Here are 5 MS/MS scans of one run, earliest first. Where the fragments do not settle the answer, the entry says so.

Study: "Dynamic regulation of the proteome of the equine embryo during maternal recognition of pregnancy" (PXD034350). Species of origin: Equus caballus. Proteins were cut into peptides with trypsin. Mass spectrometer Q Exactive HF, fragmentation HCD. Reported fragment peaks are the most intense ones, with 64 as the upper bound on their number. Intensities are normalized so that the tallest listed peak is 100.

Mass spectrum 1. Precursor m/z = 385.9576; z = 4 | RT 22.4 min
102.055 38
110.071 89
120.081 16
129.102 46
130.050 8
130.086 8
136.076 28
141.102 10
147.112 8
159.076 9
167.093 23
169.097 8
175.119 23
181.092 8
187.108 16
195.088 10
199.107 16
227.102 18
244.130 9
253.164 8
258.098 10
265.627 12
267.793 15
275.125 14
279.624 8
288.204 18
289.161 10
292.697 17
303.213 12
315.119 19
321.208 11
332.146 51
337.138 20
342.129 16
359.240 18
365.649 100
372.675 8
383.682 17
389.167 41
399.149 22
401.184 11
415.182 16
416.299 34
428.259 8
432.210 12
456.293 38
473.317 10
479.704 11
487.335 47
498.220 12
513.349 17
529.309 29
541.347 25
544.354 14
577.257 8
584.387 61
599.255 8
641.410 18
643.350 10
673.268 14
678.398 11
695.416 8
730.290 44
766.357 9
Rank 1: RLSALHPPENHGGR
Certainty: leaning, 80%
Other candidates: something unlisted, doubtful, 20%
Assigned peaks:
110.071  imm. H
102.055  imm. E
541.347  b5
175.119  y1
383.682  y7^2+
513.349  a5
432.210  y8^2+
678.398  b6
289.161  y3
766.357  y7
253.164  b2-NH3
428.259  b4

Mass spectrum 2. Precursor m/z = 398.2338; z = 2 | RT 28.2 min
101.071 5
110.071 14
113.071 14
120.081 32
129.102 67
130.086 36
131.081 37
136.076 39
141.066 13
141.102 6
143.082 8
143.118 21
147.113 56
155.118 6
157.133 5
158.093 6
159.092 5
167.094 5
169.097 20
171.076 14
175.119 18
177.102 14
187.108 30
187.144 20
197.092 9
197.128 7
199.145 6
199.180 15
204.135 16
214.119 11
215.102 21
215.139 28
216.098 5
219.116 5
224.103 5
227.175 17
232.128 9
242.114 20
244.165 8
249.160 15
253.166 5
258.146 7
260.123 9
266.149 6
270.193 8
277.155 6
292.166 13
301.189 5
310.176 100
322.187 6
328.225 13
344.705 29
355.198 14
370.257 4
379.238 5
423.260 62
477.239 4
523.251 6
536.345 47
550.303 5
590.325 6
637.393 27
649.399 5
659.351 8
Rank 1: unknown

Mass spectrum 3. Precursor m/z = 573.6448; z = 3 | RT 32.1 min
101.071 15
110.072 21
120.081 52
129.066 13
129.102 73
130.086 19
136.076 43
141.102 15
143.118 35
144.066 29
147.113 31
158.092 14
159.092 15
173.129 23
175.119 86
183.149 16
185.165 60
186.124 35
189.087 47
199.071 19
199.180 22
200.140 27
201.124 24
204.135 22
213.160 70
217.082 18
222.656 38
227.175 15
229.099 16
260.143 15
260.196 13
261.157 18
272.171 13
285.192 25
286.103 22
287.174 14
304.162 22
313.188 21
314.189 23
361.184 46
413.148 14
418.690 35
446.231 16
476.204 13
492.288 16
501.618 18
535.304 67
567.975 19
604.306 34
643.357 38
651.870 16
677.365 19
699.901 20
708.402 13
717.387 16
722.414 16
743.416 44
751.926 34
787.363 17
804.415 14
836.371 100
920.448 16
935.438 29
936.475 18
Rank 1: none found

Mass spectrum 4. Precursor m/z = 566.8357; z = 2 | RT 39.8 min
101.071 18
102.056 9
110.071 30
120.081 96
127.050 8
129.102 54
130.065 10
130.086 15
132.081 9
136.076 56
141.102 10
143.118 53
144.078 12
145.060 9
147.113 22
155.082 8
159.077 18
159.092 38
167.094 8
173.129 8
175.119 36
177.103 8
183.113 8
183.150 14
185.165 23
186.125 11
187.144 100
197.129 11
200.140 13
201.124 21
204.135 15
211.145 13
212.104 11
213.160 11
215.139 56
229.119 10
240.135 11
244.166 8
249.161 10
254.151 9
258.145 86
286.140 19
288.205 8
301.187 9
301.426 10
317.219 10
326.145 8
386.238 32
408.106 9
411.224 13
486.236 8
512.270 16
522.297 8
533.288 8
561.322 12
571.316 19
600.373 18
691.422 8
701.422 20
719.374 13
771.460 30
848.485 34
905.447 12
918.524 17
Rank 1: TLFPLTEAIK
Certainty: leaning, 70%
Other candidates: something unlisted, doubtful, 30%
Assigned peaks:
187.144  a2
120.081  imm. F
215.139  b2
129.102  y1-H2O
386.238  y7^2+
771.460  y7
147.113  y1
918.524  y8
512.270  int PLTEA
130.086  y1-NH3
561.322  y5
197.129  b2-H2O
102.056  imm. E

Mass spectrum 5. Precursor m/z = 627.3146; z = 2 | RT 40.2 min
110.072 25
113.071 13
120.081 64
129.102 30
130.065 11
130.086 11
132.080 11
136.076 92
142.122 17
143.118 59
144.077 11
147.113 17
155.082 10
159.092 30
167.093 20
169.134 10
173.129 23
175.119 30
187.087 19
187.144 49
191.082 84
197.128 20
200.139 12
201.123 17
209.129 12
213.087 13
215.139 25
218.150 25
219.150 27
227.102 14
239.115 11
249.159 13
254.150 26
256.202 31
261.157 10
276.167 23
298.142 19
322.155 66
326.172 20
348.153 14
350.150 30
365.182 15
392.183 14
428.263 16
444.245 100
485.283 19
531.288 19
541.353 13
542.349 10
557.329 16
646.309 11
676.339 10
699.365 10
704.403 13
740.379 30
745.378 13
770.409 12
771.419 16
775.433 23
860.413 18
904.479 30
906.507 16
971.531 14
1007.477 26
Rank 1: YWEAFLPEAK
Certainty: confident, 98%
Calculated mass: 1252.6128 Da | Mass error: +1.5 ppm | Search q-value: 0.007
Assigned peaks:
444.245  y4
136.076  imm. Y
322.155  a2
120.081  imm. F
904.479  y8
129.102  y1-H2O
159.092  imm. W
350.150  b2
218.150  y2
775.433  y7
298.142  int PEA
147.113  y1
201.123  y2-NH3
557.329  y5
348.153  int EAF
704.403  y6
200.139  y2-H2O
130.086  y1-NH3